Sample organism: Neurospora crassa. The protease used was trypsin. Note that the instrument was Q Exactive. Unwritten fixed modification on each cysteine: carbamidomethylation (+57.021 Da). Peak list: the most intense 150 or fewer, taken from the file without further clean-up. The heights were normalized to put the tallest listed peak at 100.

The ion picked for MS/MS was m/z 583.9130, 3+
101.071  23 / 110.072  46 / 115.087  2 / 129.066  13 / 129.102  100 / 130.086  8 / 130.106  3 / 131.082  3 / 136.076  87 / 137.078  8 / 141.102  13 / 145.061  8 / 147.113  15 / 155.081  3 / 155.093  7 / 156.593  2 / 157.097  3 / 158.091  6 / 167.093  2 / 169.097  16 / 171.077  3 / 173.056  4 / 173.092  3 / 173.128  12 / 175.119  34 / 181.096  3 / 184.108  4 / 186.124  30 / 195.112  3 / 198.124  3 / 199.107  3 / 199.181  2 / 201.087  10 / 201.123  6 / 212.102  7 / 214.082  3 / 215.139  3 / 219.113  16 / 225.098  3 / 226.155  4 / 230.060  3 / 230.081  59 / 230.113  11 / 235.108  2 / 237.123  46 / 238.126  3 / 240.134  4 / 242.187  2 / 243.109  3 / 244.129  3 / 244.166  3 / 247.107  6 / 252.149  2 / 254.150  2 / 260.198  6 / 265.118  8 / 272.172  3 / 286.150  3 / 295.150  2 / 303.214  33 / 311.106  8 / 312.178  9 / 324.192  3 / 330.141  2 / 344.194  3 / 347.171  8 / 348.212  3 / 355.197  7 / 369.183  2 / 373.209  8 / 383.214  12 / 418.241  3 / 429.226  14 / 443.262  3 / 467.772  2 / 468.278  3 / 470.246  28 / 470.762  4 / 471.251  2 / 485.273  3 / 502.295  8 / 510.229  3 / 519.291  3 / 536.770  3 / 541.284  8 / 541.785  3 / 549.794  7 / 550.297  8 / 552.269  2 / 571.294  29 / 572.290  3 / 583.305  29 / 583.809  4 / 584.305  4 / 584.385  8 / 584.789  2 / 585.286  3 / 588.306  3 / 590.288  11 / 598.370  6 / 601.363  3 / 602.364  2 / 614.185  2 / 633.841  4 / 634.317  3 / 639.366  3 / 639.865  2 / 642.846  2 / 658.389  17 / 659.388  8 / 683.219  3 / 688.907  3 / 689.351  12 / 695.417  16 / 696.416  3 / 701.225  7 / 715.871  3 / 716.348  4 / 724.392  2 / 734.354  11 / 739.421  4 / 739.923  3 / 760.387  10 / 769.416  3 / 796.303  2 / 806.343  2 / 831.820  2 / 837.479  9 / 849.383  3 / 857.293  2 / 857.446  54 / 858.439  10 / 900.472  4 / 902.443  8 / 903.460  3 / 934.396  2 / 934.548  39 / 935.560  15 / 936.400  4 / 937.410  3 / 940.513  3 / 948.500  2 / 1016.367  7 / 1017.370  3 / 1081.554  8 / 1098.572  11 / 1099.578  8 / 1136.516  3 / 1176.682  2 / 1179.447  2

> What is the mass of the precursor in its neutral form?
1748.717 Da, obtained as 3 × (m/z − 1.00728).

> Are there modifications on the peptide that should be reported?
Nope.

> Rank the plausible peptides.
DGSGCHSISDYTSAHR
Conf.: firm, 99%

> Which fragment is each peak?
175.12: y1; 312.18: y2; 156.59: y2 2+; 383.21: y3; 470.25: y4; 571.29: y5; 286.15: y5 2+; 734.35: y6; 849.38: y7; 936.40: y8; 1136.52: y10; 173.06: b2; 701.23: b7; 1016.37: b10; 1179.45: b11; 158.09: y1-NH3; 295.15: y2-NH3; 716.35: y6-H2O; 683.22: b7-H2O; 796.30: b8-H2O; 145.06: a2; 110.07: Imm-H; 136.08: Imm-Y; 137.08: Imm-Y M+1; 471.25: y4 M+1; 937.41: y8 M+1; 1017.37: b10 M+1

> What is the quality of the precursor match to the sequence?
Compared with the calculated m/z (583.9130), the error amounts to -0.1 ppm.

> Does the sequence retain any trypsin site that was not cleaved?
The peptide contains none.

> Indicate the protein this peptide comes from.
Nucleoporin Pom152 (NCU10747, A7UWA2), residues 1051 to 1066.

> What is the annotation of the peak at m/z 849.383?
Identity of m/z 849.383: y7 - the last 7 residues (DYTSAHR), charge 1+.